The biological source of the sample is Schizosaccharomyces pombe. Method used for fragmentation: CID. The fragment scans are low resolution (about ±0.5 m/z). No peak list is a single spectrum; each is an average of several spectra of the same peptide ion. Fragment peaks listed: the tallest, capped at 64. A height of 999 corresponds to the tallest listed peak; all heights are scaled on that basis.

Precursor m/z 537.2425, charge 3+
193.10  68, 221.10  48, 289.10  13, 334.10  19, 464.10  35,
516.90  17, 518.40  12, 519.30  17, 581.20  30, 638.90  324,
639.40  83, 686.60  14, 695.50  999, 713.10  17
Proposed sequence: GYIDEFTEIDDHR - 90%
Mods: none
Calculated monoisotopic mass: 1608.7056 Da
Bonds covered: 3 of 12
Order not shown by the fragments: G1-Y2, E5-R13
Peak annotations:
193.10  a2+
221.10  b2+
464.10  y11+++
581.20  y9++
638.90  y10++
695.50  y11++